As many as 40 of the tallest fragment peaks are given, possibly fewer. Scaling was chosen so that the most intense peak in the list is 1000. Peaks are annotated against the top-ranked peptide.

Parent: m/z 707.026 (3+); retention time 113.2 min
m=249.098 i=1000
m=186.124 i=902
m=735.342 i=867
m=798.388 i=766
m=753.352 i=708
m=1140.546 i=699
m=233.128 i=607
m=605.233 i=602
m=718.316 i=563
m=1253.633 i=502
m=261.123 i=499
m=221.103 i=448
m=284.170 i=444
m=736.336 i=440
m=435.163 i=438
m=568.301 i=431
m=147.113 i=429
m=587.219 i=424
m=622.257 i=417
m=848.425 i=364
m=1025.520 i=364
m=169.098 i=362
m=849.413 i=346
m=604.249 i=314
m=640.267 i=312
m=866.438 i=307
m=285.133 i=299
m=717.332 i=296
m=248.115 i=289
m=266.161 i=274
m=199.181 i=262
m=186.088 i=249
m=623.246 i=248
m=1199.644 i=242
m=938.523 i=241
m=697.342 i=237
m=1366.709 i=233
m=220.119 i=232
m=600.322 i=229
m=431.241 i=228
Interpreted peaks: y1+ +K 147.113, y2+ +H 284.170, y3+ +F 431.241, y4+ +H 568.301, y5+ +E 697.342, y6+ +T 798.388, y8+ +NL 1025.520, y9+ +D 1140.546, y10+ +I 1253.633, y11+ +I 1366.709, b6+ 640.267, b7+ +I 753.352, b8+ +I 866.438, y2-H2O+ 266.161, b2-H2O+ 248.115, b2-NH3+ 249.098, b4-NH3+ 435.163, b6-H2O+ 622.257, b6-NH3+ 623.246, b7-H2O+ 735.342, b7-NH3+ 736.336, b8-H2O+ 848.425, b8-NH3+ 849.413, internal HF 285.133
Proposed sequence: QHADSTIIIDNLTEHFHK, 99%
Modifications: none | Chemical formula: C93H143N27O30 | Bond coverage: 11 of 17 | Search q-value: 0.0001 | From protein: GST N-terminal domain-containing protein (faxc-1, Q9NA74) | Taxon: Caenorhabditis elegans | Precursor neutral mass: 2118.056 Da | Stretches of unproven order: Q1-T6, N11-L12

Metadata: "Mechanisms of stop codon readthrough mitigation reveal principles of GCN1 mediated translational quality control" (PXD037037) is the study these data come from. Organisms in this study: Caenorhabditis elegans and Homo sapiens. Proteolysis was carried out with trypsin. Fragmentation by HCD; spectra measured on Q Exactive HF.